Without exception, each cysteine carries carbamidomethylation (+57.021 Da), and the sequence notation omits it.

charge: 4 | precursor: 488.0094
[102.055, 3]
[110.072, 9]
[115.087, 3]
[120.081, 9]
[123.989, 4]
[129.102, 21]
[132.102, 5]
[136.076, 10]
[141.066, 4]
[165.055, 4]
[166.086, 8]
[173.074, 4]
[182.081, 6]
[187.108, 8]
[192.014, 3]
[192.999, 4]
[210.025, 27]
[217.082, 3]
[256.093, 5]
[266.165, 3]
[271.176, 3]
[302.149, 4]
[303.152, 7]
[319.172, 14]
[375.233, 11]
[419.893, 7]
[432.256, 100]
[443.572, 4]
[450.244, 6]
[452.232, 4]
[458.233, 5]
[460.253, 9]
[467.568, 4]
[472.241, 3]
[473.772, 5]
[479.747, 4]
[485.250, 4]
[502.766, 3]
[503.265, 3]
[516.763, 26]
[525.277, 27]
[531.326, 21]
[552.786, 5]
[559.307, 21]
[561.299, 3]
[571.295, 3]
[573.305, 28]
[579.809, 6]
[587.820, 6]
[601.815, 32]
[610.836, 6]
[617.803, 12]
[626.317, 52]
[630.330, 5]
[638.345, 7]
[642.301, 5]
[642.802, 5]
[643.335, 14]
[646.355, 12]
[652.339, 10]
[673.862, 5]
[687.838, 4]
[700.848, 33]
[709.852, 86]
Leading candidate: GSVRTSGRSSGLGTDVGSRL (confidence 90%)
Formula: C77H137N29O30; Monoisotopic mass: 1948.0086 Da; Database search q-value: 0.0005; Source protein: Myotubularin-related protein 5 (SBF1, O95248); Location: 1280-1299; Taxon: Homo sapiens
Fragment matches: 132.102 -> y1 | 187.108 -> int SV | 217.082 -> int TD | 266.165 -> y5^2 | 271.176 -> y2-NH3 | 375.233 -> y3 | 432.256 -> y4 | 516.763 -> b11^2 | 531.326 -> y5 | 573.305 -> b12^2 | 601.815 -> b13^2 | 643.335 -> b14-H2O^2 | 646.355 -> y6 | 652.339 -> b14^2 | 700.848 -> b15-H2O^2 | 709.852 -> b15^2

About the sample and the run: The sample material stems from Homo sapiens. Conditions of this sample: material: prefrontal cortex, sarkosyl-insoluble filament extract; clinical group: FTLD-TDP type C; extract: sarkosyl-insoluble, chymotrypsin digest; fraction: 4. Digestion of the proteins employed chymotrypsin. Spectra from Q Exactive Plus, fragmentation method HCD.